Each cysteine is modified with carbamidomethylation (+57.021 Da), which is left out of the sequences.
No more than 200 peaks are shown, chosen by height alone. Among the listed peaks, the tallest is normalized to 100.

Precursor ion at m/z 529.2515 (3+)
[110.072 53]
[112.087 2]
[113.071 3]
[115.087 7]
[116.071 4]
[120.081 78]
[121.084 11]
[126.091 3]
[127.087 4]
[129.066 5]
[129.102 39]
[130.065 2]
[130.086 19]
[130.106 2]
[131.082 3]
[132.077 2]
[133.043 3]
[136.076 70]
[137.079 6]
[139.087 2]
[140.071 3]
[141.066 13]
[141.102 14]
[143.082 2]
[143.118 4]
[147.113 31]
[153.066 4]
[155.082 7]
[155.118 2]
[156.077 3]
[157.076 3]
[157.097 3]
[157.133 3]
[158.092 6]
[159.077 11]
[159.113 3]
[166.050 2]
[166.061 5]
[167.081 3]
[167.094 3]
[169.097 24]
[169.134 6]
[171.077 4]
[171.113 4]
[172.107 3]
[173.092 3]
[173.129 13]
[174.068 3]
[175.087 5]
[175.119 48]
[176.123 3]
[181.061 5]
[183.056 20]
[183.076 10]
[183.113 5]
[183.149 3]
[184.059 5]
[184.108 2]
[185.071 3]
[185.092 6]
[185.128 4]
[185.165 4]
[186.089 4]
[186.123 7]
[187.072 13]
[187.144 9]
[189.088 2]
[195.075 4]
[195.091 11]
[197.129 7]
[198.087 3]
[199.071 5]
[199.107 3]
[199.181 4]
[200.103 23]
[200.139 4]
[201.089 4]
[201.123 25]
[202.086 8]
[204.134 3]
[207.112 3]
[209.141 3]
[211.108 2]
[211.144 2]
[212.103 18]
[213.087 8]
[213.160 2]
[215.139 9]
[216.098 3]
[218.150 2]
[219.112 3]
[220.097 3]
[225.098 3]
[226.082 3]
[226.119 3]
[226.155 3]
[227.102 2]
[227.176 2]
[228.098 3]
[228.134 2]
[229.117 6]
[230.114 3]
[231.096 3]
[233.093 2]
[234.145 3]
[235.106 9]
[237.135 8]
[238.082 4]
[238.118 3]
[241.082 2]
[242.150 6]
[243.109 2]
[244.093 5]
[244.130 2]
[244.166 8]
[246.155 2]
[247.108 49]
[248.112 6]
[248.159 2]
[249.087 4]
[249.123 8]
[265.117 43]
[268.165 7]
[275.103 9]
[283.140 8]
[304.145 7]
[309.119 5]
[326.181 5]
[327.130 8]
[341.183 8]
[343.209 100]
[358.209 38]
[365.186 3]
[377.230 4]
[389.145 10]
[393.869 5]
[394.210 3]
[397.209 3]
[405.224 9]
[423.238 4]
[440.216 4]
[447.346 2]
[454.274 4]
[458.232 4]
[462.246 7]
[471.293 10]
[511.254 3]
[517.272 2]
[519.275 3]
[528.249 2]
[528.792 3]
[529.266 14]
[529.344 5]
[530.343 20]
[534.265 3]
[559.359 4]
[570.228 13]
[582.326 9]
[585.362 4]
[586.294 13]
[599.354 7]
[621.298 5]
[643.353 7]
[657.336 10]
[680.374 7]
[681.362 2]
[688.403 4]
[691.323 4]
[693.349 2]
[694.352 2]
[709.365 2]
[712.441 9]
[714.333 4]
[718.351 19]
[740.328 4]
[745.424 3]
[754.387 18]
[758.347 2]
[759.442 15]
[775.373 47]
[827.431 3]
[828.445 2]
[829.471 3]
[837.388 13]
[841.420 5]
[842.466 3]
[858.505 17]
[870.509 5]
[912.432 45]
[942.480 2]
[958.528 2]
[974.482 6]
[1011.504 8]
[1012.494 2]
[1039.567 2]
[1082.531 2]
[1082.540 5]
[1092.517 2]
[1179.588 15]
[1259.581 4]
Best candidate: EYNPAVHGPYDPAR
ID confidence: 0.99
Other possibilities: nothing close
Molecular formula: C71H100N20O22
Mass error: +0.4 ppm
Explained intensity: 32%
Bond coverage: 11 of 13
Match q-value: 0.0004
Protein: ATP synthase subunit f, mitochondrial (LOC118281783, A0A2H1X381)
Position in protein: 9-22
Protein's organism: Spodoptera frugiperda
Neutral mass: 1584.733 Da
Annotated peaks: y1 = 175.119 | y2 = 246.155 | y3 = 343.209 | y3²⁺ = 172.107 | y4 = 458.232 | y5 = 621.298 | y6 = 718.351 | y7 = 775.373 | y8 = 912.432 | y9 = 1011.504 | y10 = 1082.540 | y11 = 1179.588 | y11³⁺ = 393.869 | y1-NH3 = 158.092 | y3-NH3 = 326.181 | y7-NH3 = 758.347 | b2-H2O = 275.103 | b3-H2O = 389.145 | a2 = 265.117 | int. PAV = 268.165 | int. NPA = 283.140 | int. PAVH = 405.224 | int. PAVHG = 462.246 | immonium H = 110.072 | immonium R-NH3 = 112.087 | immonium Y = 136.076 | immonium Y M+1 = 137.079 | y1 M+1 = 176.123

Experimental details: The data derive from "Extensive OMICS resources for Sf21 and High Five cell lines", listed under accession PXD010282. Species listed for the study: Spodoptera frugiperda and Trichoplusia ni. Recorded for this sample: strain: Sf21; material: cells; extract: tryptic peptides, high pH reversed-phase prefractionated; method: MaxQuant Andromeda peak list, HCD FTMS. The enzyme used for digestion was trypsin. Fragment m/z values are singly charged equivalents where a charge could be assigned, and as recorded otherwise.